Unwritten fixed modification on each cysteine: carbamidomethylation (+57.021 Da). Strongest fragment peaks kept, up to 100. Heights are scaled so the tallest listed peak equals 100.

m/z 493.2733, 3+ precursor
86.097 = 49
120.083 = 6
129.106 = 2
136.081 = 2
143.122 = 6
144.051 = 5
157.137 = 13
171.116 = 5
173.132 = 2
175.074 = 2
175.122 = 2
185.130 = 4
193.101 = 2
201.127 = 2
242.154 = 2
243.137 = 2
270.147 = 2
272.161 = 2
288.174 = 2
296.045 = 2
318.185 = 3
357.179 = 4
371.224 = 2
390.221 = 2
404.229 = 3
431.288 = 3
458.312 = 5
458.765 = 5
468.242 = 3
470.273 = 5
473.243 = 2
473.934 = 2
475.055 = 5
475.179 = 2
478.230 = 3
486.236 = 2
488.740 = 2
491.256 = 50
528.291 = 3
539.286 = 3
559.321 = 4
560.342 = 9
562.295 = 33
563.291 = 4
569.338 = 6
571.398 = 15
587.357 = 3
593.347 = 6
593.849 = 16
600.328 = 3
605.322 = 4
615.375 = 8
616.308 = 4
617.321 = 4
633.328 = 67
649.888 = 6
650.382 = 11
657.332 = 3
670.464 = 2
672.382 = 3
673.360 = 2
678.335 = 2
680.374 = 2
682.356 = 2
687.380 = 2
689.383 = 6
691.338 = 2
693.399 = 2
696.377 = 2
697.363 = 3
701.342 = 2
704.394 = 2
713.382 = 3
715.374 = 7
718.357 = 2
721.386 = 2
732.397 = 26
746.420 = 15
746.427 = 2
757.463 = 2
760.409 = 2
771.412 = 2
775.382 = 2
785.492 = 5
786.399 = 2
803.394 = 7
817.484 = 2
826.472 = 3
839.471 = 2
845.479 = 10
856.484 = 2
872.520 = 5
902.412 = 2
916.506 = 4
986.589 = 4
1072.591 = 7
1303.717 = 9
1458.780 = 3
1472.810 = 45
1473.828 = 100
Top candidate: LENLYVLAASQTR, 99%
Bonds covered: 9 of 12; Neutral mass: 1476.798 Da; Order not shown by the fragments: L1-E2, L4-Y5, Q11-T12
Interpreted peaks:
mz,ion
633.33,b5
491.26,y4
86.10,Imm-L/I
562.30,y5
732.40,b6
746.42,y7
845.48,b7
1303.72,b12
715.37,b6-NH3
916.51,b8
616.31,b5-NH3
357.18,b3
404.23,y3
175.12,y1
243.14,b2
473.24,y4-H2O
817.48,a7

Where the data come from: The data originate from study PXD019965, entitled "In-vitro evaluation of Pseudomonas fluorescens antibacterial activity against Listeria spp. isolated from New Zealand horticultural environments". organism=Pseudomonas fluorescens. Experimental condition: material: cells; medium: BHI broth; time: 24 h growth; extract: whole-cell lysate, tryptic digest. Digested with trypsin. Data acquired on TripleTOF 6600.